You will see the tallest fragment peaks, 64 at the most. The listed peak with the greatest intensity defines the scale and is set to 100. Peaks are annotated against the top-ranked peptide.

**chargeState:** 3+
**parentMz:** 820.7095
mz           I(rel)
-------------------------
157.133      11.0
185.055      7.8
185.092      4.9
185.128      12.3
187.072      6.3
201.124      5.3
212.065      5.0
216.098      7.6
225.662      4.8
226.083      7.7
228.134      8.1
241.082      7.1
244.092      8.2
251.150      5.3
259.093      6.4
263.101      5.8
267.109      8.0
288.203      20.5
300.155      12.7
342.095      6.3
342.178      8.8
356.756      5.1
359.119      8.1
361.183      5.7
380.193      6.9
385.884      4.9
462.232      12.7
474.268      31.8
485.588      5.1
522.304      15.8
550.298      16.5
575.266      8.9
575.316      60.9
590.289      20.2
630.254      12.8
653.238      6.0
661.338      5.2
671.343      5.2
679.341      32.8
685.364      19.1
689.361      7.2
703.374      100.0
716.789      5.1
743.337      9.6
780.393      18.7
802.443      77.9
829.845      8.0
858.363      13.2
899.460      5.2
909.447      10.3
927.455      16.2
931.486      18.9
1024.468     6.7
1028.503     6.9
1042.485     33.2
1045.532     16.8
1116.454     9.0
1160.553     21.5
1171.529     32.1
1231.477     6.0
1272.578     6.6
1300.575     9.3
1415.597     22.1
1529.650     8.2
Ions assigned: 288.20 y2 +RL | 474.27 y4 +GE | 575.32 y5 +T | 703.37 y6 +Q | 802.44 y7 +V | 931.49 y8 +E | 1045.53 y9 +N | 1160.55 y10 +D | 185.13 b2 +AL | 300.16 b3 +D | 550.30 b5 +IH | 679.34 b6 +E | 780.39 b7 +T | 927.46 b8 +F | 1042.49 b9 +D | 1171.53 b10 +E | 1300.58 b11 +E | 1415.60 b12 +D | 1529.65 b13 +N | 829.85 b14(2+) +E | 685.36 y6-H2O | 1028.50 y9-NH3 | 1272.58 y11-NH3 | 909.45 b8-H2O | 1024.47 b9-H2O | 157.13 a2 | 522.30 a5 | 899.46 a8 | 187.07 internal GE | 216.10 internal NE-CO | 226.08 internal NE-H2O | 228.13 internal VQ | 241.08 internal EE-H2O | 244.09 internal NE | 251.15 internal IH | 259.09 internal EE | 263.10 internal FD | 267.11 internal HE | 359.12 internal EDN | 380.19 internal IHE
Proposed sequence: ALDIHETFDEEDNEVQTGERL (prob. 99%)
Elemental formula: C103H158N28O42; Calculated mass: 2459.1088 Da; Matched intensity: 80%; Bond coverage: 16 of 20; Precursor neutral mass: 2459.107 Da; Stretches of unproven order: A1-L2, I4-H5, G18-E19, R20-L21

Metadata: Origin (species): Caenorhabditis elegans. Recorded for this sample: strain: syp-4::ha(ie29); gfp::cosa-1(meIs8); genotype: HA-tagged SYP-4, GFP-tagged COSA-1; material: meiotic nuclei from germline; time: young adult (48 hours after L1); medium: peptone-enriched nematode growth medium with E. coli OP50; treatment: bait: anti-HA antibody (SYP-4::HA); extract: anti-HA immunoprecipitation, in-gel digestion. Enzyme used for proteolysis: chymotrypsin.